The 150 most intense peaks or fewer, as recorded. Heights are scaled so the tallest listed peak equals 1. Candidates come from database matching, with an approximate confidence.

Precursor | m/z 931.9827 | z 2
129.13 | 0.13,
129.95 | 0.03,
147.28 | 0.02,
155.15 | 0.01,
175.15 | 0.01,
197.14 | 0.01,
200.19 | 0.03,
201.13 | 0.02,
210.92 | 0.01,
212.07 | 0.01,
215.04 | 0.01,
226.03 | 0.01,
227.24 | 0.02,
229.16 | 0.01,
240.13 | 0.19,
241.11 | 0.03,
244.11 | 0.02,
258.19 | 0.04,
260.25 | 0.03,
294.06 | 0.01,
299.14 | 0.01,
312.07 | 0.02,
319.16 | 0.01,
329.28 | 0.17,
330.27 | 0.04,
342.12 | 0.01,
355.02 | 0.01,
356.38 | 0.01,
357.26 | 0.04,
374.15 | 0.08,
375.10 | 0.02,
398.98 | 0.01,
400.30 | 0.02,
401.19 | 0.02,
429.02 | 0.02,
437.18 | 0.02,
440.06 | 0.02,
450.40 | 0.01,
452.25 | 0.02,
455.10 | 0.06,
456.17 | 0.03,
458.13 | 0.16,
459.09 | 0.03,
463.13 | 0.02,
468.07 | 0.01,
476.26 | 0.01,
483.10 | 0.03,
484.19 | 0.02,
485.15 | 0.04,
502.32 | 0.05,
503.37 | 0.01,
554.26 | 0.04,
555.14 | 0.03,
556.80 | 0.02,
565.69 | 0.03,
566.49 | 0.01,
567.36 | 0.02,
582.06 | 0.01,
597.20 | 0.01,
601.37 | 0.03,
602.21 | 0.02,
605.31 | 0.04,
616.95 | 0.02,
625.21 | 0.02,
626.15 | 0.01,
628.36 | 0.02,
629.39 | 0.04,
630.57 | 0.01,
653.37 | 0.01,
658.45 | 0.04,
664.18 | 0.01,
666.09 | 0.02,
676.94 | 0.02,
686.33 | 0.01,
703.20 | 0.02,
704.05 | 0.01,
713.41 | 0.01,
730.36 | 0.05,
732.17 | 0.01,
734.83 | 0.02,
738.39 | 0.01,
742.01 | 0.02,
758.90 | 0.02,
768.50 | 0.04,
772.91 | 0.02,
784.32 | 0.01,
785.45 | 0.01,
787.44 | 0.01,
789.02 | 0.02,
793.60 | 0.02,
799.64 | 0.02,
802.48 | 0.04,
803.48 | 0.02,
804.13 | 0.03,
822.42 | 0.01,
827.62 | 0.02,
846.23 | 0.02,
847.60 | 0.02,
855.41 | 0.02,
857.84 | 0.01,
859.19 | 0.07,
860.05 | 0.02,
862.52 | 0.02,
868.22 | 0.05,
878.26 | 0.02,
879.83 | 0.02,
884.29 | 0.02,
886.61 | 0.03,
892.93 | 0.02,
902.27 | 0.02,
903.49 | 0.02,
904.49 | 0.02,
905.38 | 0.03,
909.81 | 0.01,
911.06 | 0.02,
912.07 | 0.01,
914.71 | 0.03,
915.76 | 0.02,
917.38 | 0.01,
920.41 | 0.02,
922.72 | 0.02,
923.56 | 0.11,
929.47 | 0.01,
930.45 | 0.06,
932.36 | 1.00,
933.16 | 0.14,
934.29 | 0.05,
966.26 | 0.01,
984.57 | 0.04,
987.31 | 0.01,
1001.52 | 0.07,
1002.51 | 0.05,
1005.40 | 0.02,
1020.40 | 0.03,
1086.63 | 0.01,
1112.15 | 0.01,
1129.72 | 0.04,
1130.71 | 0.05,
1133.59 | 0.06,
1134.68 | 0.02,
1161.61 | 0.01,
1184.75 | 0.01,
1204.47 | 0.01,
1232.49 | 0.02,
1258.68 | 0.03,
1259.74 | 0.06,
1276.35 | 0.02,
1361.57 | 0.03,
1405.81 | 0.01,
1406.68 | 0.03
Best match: (+42.01)-SQAEFEKAAEEVKNLK
ID confidence: high, 99%
Runners-up: none in contention
Modified residues: acetylation on the N-terminus; Chemical formula: C81H131N21O29; Calculated monoisotopic mass: 1861.9422 Da; Mass error: +4.7 ppm; Intensity explained: 27%; Bond coverage: 11 of 15; From protein: Acyl-CoA-binding protein (DBI, P12026); Position in protein: 2-17; Observed mass: 1861.951 Da
Explained peaks:
| m/z | ion |
|---|---|
| 240.13 | b2-H2O |
| 329.28 | b3 |
| 458.13 | b4 |
| 129.13 | y1-H2O |
| 374.15 | y3 |
| 1001.52 | y9 |
| 1133.59 | b10 |
| 502.32 | y4 |
| 1002.51 | y9 iso1 |
| 730.36 | y6 |
| 258.19 | b2 |
| 1129.72 | y10 |
| 605.31 | b5 |
| 601.37 | y5 |
| 1361.57 | b12 |
| 1258.68 | y11 |
| 459.09 | b4 iso1 |
| 260.25 | y2 |
| 1134.68 | b10 iso1 |
| 375.10 | y3 iso1 |
| 440.06 | b4-H2O |
| 862.52 | b7 |
| 312.07 | b3-NH3 |
| 503.37 | y4 iso1 |
| 1405.81 | y12 |
| 987.31 | b9-NH3 |
| 713.41 | y6-NH3 |

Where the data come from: Organism: Sus scrofa domesticus. Conditions of this sample: strain: Duroc; material: seminal plasma extracellular vesicles; method: nano-LC C18, Orbitrap Fusion Lumos, positive mode, data-dependent acquisition. Digestion of the proteins employed trypsin. Fragment ions were generated by HCD. Fragment tolerance: 0.5 m/z.